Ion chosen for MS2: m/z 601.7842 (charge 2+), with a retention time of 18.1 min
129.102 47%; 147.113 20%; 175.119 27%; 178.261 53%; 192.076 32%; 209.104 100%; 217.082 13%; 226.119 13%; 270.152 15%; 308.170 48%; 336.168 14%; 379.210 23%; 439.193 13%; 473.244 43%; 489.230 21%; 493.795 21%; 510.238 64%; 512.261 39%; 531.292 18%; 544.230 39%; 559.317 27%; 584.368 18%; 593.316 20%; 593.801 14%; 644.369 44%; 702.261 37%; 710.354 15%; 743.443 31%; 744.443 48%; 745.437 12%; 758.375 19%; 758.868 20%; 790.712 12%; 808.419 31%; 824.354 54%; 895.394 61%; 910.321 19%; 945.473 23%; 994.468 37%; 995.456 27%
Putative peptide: AHVAPC[+57.0215]FDASK
Posterior probability: 0.90
Alternative assignments: none close
Chemical formula: C52H79N15O16S | Calculated mass: 1201.5550 Da | Error: -1.0 ppm | Backbone bonds with an ion: 4 of 10 | Source protein: Filamin-A (Flna, Q8BTM8) | Position in protein: 1152-1162 | Precursor neutral mass: 1201.554 Da | Order taken from the database: A1-H2, P5-S10
Peak annotations:
129.102 47% = y_1-H2O; 147.113 20% = y_1; 175.119 27% = none; 178.261 53% = none; 192.076 32% = none; 209.104 100% = b_2; 217.082 13% = none; 226.119 13% = none; 270.152 15% = none; 308.170 48% = b_3; 336.168 14% = none; 379.210 23% = b_4; 439.193 13% = y_8-H2O^2; 473.244 43% = none; 489.230 21% = y_9-NH3^2; 493.795 21% = none; 510.238 64% = none; 512.261 39% = none; 531.292 18% = none; 544.230 39% = none; 559.317 27% = none; 584.368 18% = none; 593.316 20% = none; 593.801 14% = none; 644.369 44% = none; 702.261 37% = none; 710.354 15% = none; 743.443 31% = none; 744.443 48% = none; 745.437 12% = none; 758.375 19% = none; 758.868 20% = none; 790.712 12% = none; 808.419 31% = none; 824.354 54% = y_7; 895.394 61% = y_8; 910.321 19% = none; 945.473 23% = none; 994.468 37% = y_9; 995.456 27% = none

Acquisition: Derived from Mus musculus. Conditions of this sample: material: kidney; time: adult; extract: 80S ribosome (monosome) proteins. Proteins were cut into peptides with trypsin. Mass spectrometer: Orbitrap Fusion Lumos. Fragmentation method: HCD.